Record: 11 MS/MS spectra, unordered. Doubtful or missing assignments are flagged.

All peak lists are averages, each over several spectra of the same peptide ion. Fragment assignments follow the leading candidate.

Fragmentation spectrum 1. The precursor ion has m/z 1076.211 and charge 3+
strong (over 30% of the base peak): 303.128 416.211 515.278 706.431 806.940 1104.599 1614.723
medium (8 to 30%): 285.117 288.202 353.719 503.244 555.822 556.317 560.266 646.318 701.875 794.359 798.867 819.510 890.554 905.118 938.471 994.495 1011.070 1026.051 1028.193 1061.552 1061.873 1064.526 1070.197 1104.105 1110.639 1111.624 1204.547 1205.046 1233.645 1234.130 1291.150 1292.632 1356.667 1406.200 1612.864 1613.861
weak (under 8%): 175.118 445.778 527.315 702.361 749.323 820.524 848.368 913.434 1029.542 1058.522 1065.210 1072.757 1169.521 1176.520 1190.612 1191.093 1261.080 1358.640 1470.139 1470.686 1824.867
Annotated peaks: [(175.118, "y1 +R"), (288.202, "y2 +L"), (1204.547, "y20^2+"), (1261.080, "y21^2+ +I"), (1104.599, "b18^2+"), (1291.150, "b21^2+ +EDE"), (1356.667, "b22^2+ +M"), (1406.200, "b23^2+ +V"), (560.266, "b10-NH3^2+"), (1070.197, "precursor-H2O^3+"), (1205.046, "y20^2+ isotope")]
Interpretation: MPHRLAIESTM(ox)NEIRWLLEDEMVGALR
Posterior probability: 0.55
Other candidates: M(ox)PHRLAIESTMNEIRWLLEDEMVGALR (prob. 0.20); MPHRLAIESTMNEIRWLLEDEM(ox)VGALR (prob. 0.10)
Protein: KICSTOR complex protein SZT2 (Szt2, A2A9C3)

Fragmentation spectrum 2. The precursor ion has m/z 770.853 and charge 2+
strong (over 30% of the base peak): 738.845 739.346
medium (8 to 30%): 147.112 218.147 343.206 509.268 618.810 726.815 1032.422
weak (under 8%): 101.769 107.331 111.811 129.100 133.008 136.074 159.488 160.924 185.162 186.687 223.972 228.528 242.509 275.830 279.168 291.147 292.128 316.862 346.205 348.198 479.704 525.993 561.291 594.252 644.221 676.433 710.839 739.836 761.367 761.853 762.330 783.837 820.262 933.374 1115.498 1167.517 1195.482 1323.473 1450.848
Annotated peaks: [(762.330, "y7"), (761.367, "b6-H2O"), (761.853, "precursor-H2O^2+"), (136.074, "Y immonium")]
Interpretation: GC(cam)KYRNNVMTSPN
Posterior probability: 0.60

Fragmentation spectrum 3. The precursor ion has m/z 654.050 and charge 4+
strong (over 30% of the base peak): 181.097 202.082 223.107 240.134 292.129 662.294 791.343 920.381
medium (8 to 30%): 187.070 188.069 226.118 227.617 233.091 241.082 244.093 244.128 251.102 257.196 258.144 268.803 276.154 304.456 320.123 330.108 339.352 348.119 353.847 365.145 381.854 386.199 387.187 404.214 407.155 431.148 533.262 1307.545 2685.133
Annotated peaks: [(276.154, "y2 +EK"), (404.214, "y3 +Q"), (533.262, "y4 +E"), (662.294, "y5 +E"), (791.343, "y6 +E"), (920.381, "y7 +E"), (202.082, "b2 +NS"), (365.145, "b3 +Y"), (258.144, "y2-H2O"), (386.199, "y3-H2O"), (387.187, "y3-NH3"), (348.119, "b3-NH3"), (187.070, "DA internal"), (223.107, "SY-CO internal"), (233.091, "SY-H2O internal"), (244.093, "QD internal"), (244.128, "DK internal"), (251.102, "SY internal"), (257.196, "KK internal"), (292.129, "YQ internal"), (407.155, "YQD internal")]
Interpretation: NSYQDAEDKKKEEKEEEEQEK
Posterior probability: 0.90
Chemical formula: C107H169N29O47 | Bond coverage: 8 of 20 | Order not shown by the fragments: N1-S2, Q4-K14, E20-K21

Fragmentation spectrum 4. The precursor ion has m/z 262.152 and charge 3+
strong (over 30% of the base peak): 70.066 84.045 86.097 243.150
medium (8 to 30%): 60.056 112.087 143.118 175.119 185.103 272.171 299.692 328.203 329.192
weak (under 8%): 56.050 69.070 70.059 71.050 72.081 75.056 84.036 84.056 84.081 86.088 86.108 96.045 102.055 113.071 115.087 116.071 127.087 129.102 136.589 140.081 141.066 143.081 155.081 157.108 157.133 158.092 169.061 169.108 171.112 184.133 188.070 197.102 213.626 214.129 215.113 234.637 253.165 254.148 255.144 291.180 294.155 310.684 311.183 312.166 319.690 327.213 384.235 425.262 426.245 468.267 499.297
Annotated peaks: [(175.119, "y1 +R"), (272.171, "y2 +P"), (136.589, "y2^2+"), (329.192, "y3 +G"), (243.150, "y4^2+ +R"), (299.692, "y5^2+ +I"), (328.203, "y6^2+ +G"), (157.108, "y1-H2O"), (158.092, "y1-NH3"), (255.144, "y2-NH3"), (311.183, "y3-H2O"), (312.166, "y3-NH3"), (468.267, "y4-NH3"), (234.637, "y4-NH3^2+"), (291.180, "y5-NH3^2+"), (319.690, "y6-NH3^2+"), (169.061, "b2-H2O"), (102.055, "a1"), (127.087, "GP-CO internal"), (143.118, "GI-CO internal"), (155.081, "GP internal"), (171.112, "GI internal"), (214.129, "RG internal"), (327.213, "GIR internal"), (384.235, "GIRG internal"), (70.066, "P immonium"), (84.045, "E-H2O immonium"), (86.097, "L/I immonium"), (112.087, "R-NH3 immonium")]
Interpretation: EGIRGPR
Posterior probability: 0.99
Chemical formula: C32H57N13O10 | Bond coverage: 6 of 6 | Protein: Collagen alpha-2(I) chain (Col1a2, Q01149) | Order not shown by the fragments: none

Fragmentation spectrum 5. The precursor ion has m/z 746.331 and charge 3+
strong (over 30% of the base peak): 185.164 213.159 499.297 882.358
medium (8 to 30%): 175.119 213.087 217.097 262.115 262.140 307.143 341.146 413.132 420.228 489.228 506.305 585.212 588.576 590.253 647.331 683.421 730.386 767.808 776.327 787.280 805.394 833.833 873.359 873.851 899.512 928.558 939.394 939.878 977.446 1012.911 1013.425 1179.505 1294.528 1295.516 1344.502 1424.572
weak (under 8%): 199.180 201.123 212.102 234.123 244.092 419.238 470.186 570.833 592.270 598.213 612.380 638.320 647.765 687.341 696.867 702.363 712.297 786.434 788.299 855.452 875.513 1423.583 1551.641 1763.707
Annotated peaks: [(307.143, "y2 +C(cam)K"), (420.228, "y3 +I"), (592.270, "y5 +GD"), (805.394, "y7 +GR"), (977.446, "y9 +GD"), (489.228, "y9^2+"), (1179.505, "y11 +SD"), (590.253, "y11^2+"), (1294.528, "y12 +D"), (647.765, "y12^2+"), (1423.583, "y13 +E"), (712.297, "y13^2+"), (1551.641, "y14 +Q"), (776.327, "y14^2+"), (833.833, "y15^2+ +D"), (1763.707, "y16 +P"), (882.358, "y16^2+"), (939.394, "y17^2+ +N"), (1012.911, "y18^2+ +F"), (213.159, "b2 +LV"), (767.808, "y14-NH3^2+"), (873.359, "y16-H2O^2+"), (873.851, "y16-NH3^2+"), (185.164, "a2"), (212.102, "NP internal"), (213.087, "PD internal"), (234.123, "FN-CO internal"), (244.092, "DQ internal"), (262.115, "FN internal"), (341.146, "PDQ internal"), (470.186, "PDQE internal"), (585.212, "PDQED internal"), (1013.425, "y18^2+ isotope"), (1295.516, "y12 isotope"), (1424.572, "y13 isotope")]
Interpretation: LVFNPDQEDSDGDGRGDIC(cam)K
Posterior probability: 0.99
Chemical formula: C91H141N27O37S | Bond coverage: 13 of 19 | Protein: Thrombospondin-2 (Thbs2, Q03350) | Order not shown by the fragments: L1-V2, S10-D11, G12-D13, G14-R15, G16-D17, C19-K20

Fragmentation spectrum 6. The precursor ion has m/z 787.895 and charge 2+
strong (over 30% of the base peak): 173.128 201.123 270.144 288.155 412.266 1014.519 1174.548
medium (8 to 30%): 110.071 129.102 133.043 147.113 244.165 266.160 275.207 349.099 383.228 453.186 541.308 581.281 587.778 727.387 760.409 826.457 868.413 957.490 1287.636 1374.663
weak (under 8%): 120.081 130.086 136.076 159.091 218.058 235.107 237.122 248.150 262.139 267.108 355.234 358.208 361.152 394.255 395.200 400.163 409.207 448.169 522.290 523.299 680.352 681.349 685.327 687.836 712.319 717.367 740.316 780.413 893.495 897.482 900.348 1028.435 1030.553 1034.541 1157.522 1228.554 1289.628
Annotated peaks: [(147.113, "y1 +K"), (275.207, "y2 +K"), (412.266, "y3 +H"), (541.308, "y4 +E"), (727.387, "y5 +W"), (826.457, "y6 +V"), (957.490, "y7 +M"), (1014.519, "y8 +G"), (1174.548, "y9 +C(cam)"), (587.778, "y9^2+"), (1287.636, "y10 +L"), (1374.663, "y11 +S"), (687.836, "y11^2+"), (201.123, "b2 +SL"), (288.155, "b3 +S"), (129.102, "y1-H2O"), (130.086, "y1-NH3"), (394.255, "y3-H2O"), (523.299, "y4-H2O"), (1157.522, "y9-NH3"), (270.144, "b3-H2O"), (383.228, "b4-H2O"), (173.128, "a2"), (218.058, "C(cam)G internal"), (266.160, "HK internal"), (267.108, "EH internal"), (349.099, "C(cam)GM internal"), (361.152, "SLC(cam) internal"), (395.200, "EHK internal"), (448.169, "C(cam)GMV internal"), (453.186, "WEH internal"), (581.281, "WEHK internal"), (110.071, "H immonium"), (133.043, "C(cam) immonium"), (159.091, "W immonium")]
Interpretation: SLSLC(cam)GMVWEHKK
Posterior probability: 0.99
Chemical formula: C69H111N19O19S2 | Bond coverage: 11 of 12 | Protein: Complement factor B (Cfb, P04186) | Order not shown by the fragments: S1-L2

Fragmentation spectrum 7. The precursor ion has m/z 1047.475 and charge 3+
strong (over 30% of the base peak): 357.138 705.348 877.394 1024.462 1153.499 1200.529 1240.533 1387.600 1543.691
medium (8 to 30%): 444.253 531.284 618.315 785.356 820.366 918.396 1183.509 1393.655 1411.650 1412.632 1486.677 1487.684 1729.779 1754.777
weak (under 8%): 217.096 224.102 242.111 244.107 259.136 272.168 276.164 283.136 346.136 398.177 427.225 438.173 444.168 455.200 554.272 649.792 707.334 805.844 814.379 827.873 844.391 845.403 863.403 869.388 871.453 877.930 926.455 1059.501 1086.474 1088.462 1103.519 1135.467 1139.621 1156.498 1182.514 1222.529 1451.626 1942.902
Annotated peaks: [(276.164, "y2 +TR"), (444.253, "y4 +PA"), (531.284, "y5 +S"), (618.315, "y6 +S"), (705.348, "y7 +S"), (820.366, "y8 +D"), (877.394, "y9 +G"), (1024.462, "y10 +F"), (1153.499, "y11 +E"), (1240.533, "y12 +S"), (1387.600, "y13 +F"), (1486.677, "y14 +V"), (1543.691, "y15 +G"), (1729.779, "y16 +W"), (242.111, "b3 +PGS"), (357.138, "b4 +D"), (444.168, "b5 +S"), (918.396, "b9"), (1200.529, "b12 +PAN"), (827.873, "b16^2+"), (259.136, "y2-NH3"), (427.225, "y4-NH3"), (1222.529, "y12-H2O"), (224.102, "b3-H2O"), (1182.514, "b12-H2O"), (1183.509, "b12-NH3"), (244.107, "WG internal"), (283.136, "PAN internal"), (398.177, "PNW internal"), (455.200, "PNWG internal"), (554.272, "PNWGV internal"), (1487.684, "y14 isotope")]
Interpretation: PGSDSGNFRPANPNWGVFSEFGDSSSPATR
Posterior probability: 0.99
Chemical formula: C136H194N40O47 | Bond coverage: 19 of 29 | Protein: Fibrinogen alpha chain (Fga, E9PV24) | Order not shown by the fragments: P1-S3, G6-R9, P10-N12, P13-N14, P27-A28, T29-R30

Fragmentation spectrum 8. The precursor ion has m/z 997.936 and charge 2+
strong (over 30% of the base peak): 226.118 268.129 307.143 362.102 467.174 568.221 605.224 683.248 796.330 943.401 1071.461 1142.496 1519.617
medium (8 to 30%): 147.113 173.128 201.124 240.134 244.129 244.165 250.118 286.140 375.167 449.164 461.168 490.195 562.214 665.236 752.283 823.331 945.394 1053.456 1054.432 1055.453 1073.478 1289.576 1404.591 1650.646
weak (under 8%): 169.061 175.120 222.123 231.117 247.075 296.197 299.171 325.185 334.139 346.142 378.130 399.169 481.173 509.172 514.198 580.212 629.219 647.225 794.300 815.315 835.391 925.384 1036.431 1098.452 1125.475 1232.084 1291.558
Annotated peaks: [(147.113, "y1 +K"), (307.143, "y2 +C(cam)"), (467.174, "y3 +C(cam)"), (568.221, "y4 +T"), (683.248, "y5 +D"), (796.330, "y6 +L"), (943.401, "y7 +F"), (1071.461, "y8 +Q"), (1142.496, "y9 +A"), (1404.591, "y11 +DF"), (1519.617, "y12 +D"), (449.164, "y3-H2O"), (665.236, "y5-H2O"), (925.384, "y7-H2O"), (1053.456, "y8-H2O"), (1054.432, "y8-NH3"), (1125.475, "y9-NH3"), (173.128, "TV-CO internal"), (201.124, "TV internal"), (334.139, "DFA internal"), (378.130, "DDF internal"), (490.195, "LDTC(cam) internal")]
Interpretation: KTVM(ox)DDFAQFLDTC(cam)C(cam)K
Posterior probability: 0.99
Chemical formula: C84H131N21O29S3 | Bond coverage: 11 of 15 | Protein: Albumin (Alb, P07724) | Order not shown by the fragments: K1-M4, D6-F7

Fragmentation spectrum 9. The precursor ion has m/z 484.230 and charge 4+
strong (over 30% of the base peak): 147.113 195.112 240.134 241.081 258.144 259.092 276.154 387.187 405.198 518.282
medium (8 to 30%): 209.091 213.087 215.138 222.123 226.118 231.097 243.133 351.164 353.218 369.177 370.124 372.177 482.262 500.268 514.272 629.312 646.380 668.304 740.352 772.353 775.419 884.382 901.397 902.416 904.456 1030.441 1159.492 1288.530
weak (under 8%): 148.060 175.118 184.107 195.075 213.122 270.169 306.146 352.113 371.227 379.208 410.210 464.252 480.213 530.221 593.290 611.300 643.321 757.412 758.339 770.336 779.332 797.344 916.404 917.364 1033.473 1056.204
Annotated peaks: [(147.113, "y1 +K"), (276.154, "y2 +E"), (405.198, "y3 +E"), (518.282, "y4 +L"), (646.380, "y5 +K"), (775.419, "y6 +E"), (904.456, "y7 +E"), (514.272, "b4"), (643.321, "b5 +E"), (772.353, "b6 +E"), (901.397, "b7 +E"), (1030.441, "b8 +E"), (1159.492, "b9 +E"), (1288.530, "b10 +E"), (258.144, "y2-H2O"), (387.187, "y3-H2O"), (500.268, "y4-H2O"), (757.412, "y6-H2O"), (379.208, "y6-H2O^2+"), (226.118, "b2-NH3"), (884.382, "b7-NH3"), (215.138, "LE-CO internal"), (231.097, "EE-CO internal"), (241.081, "EE-H2O internal"), (243.133, "LE internal"), (259.092, "EE internal"), (353.218, "EKL-H2O internal"), (371.227, "EKL internal"), (372.177, "LEE internal"), (530.221, "RDEE internal"), (902.416, "b7 isotope")]
Interpretation: NKRDEEEEEEKLEEK
Posterior probability: 0.99
Chemical formula: C78H128N22O35 | Bond coverage: 11 of 14 | Protein: Calnexin (Canx, P35564) | Order not shown by the fragments: N1-D4

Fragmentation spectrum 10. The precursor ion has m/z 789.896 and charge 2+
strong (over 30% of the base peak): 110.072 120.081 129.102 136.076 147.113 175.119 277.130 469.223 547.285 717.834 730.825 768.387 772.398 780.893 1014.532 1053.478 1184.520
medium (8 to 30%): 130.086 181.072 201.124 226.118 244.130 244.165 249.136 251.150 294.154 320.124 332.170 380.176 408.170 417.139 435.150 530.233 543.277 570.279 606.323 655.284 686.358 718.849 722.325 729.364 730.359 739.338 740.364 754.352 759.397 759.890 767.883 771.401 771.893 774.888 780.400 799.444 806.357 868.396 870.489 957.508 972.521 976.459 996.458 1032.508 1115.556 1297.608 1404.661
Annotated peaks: [(175.119, "y1 +R"), (754.352, "y6"), (972.521, "b8"), (1404.661, "b12"), (996.458, "y8-H2O"), (780.893, "precursor-H2O^2+"), (110.072, "H immonium"), (120.081, "F immonium"), (136.076, "Y immonium")]
Interpretation: RHTGIYPFATEMR
Posterior probability: 0.90
Chemical formula: C70H107N21O19S | Bond coverage: 3 of 12 | Order not shown by the fragments: R1-P7, A9-M12

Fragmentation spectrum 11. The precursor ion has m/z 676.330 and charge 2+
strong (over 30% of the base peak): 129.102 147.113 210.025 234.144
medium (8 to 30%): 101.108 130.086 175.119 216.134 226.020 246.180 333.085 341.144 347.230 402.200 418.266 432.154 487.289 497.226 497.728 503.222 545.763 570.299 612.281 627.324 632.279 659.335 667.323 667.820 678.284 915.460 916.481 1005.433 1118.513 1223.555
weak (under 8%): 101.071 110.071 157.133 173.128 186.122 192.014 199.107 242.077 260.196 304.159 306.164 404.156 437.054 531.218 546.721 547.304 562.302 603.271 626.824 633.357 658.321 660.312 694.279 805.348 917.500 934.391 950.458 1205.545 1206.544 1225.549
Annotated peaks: [(147.113, "y1 +K"), (234.144, "y2 +S"), (347.230, "y3 +L"), (418.266, "y4 +A"), (547.304, "y5 +E"), (950.458, "y8 +C(cam)DK"), (1223.555, "y11 +GTD"), (612.281, "y11^2+"), (186.122, "b2 +KG"), (402.200, "b4 +TD"), (805.348, "b7 +C(cam)DK"), (934.391, "b8 +E"), (1005.433, "b9 +A"), (503.222, "b9^2+"), (1118.513, "b10 +L"), (1205.545, "b11 +S"), (603.271, "b11^2+"), (129.102, "y1-H2O"), (130.086, "y1-NH3"), (216.134, "y2-H2O"), (101.108, "a1"), (667.323, "precursor-H2O^2+"), (667.820, "precursor-NH3^2+"), (404.156, "C(cam)DK internal"), (1206.544, "b11 isotope")]
Interpretation: KGTDC(cam)DKEALSK
Posterior probability: 0.99
Chemical formula: C54H94N16O22S | Bond coverage: 8 of 11 | Protein: Caspase-8 (Casp8, O89110) | Order not shown by the fragments: T3-D4, C5-K7

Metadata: The sample analysed here came from Mus musculus. Fragmentation mode: HCD.